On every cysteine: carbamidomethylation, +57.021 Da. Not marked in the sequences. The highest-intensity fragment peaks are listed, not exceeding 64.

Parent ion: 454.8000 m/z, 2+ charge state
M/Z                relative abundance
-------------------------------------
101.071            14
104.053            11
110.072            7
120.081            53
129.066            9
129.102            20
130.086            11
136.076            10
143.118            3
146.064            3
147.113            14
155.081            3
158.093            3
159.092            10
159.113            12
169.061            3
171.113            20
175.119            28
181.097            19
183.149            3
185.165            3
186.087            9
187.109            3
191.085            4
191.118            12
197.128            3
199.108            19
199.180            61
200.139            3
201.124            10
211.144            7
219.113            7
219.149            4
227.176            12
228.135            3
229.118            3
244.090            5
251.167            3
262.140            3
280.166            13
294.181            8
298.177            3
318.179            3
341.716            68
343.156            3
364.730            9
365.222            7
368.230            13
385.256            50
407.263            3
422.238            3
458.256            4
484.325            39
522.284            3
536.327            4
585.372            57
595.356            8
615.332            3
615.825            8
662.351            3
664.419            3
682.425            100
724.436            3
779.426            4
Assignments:
  158.093 y(1)-NH3
  171.113 PT-CO internal
  175.119 y(1)
  181.097 PT-H2O internal
  183.149 IP-CO internal
  197.128 VP internal
  199.108 PT internal
  199.180 a(2)
  201.124 TV internal
  211.144 IP internal
  227.176 b(2)
  280.166 PTV-H2O internal
  298.177 PTV internal
  341.716 y(6)++
  368.230 y(3)-NH3
  385.256 y(3)
  407.263 b(4)-H2O
  484.325 y(4)
  585.372 y(5)
  664.419 y(6)-H2O
  682.425 y(6)
Top candidate: LIPTVPLR, firm, 99%
Modifications: none; Molecular formula: C43H77N11O10; Theoretical neutral mass: 907.5855 Da; Mass error: -0.0 ppm; Matched intensity: 63%; Species: Homo sapiens; Residues the ladder does not order: P6-L7

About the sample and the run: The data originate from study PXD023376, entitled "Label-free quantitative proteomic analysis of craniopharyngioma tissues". Sampled organism(s): Homo sapiens. Frozen tumor tissue digested with trypsin; label-free nanoLC-MS/MS on Ultimate 3000 RSLC with EASY-Spray C18 50 cm column coupled to Q Exactive Plus, data-dependent top-15 HCD acquisition. Sample conditions: material: tumor tissue; clinical group: adamantinomatous craniopharyngioma. The peptides result from digestion with trypsin. The instrument in this experiment was Q Exactive Plus; ions were fragmented by HCD.